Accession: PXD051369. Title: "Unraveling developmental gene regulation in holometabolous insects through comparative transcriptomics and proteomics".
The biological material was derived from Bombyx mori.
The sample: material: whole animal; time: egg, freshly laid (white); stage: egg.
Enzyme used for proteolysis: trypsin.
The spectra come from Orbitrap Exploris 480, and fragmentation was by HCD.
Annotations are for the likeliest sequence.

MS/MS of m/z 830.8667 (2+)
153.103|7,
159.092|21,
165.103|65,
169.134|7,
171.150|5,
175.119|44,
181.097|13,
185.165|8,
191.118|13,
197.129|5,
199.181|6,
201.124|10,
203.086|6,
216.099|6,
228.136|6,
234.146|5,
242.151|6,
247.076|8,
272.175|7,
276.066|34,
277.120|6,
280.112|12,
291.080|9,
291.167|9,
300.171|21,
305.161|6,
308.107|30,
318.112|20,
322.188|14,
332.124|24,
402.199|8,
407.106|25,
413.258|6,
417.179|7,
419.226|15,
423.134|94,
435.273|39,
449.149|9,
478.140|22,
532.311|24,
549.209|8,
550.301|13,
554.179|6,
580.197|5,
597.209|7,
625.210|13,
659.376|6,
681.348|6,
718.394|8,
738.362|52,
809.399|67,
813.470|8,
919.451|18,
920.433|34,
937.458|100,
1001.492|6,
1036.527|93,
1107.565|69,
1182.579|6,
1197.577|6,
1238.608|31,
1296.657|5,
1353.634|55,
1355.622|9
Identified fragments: 175.119 = y1+ +R; 322.188 = y2+ +F; 435.273 = y3+ +I; 550.301 = y4+ +D; 738.362 = y6+ +GM; 809.399 = y7+ +A; 937.458 = y8+ +Q; 1036.527 = y9+ +V; 1107.565 = y10+ +A; 1238.608 = y11+ +M; 1353.634 = y12+ +D; 308.107 = b2+ +FC(+57.02); 423.134 = b3+ +D; 554.179 = b4+ +M; 625.210 = b5+ +A; 305.161 = y2-NH3+; 919.451 = y8-H2O+; 920.433 = y8-NH3+; 280.112 = a2+; 203.086 = MA internal; 228.136 = VQ internal; 247.076 = DM internal; 276.066 = C(+57.02)D internal; 318.112 = DMA internal; 407.106 = C(+57.02)DM internal; 417.179 = DMAV internal; 478.140 = C(+57.02)DMA internal
Proposed peptide: FC(+57.02)DMAVQAGMDIFR - high
Monoisotopic mass: 1659.7208 Da; Share of listed intensity explained: 70%; Backbone bonds with an ion: 11 of 13; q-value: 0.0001; Neutral mass: 1659.719 Da; Order not shown by the fragments: F1-C2, G9-M10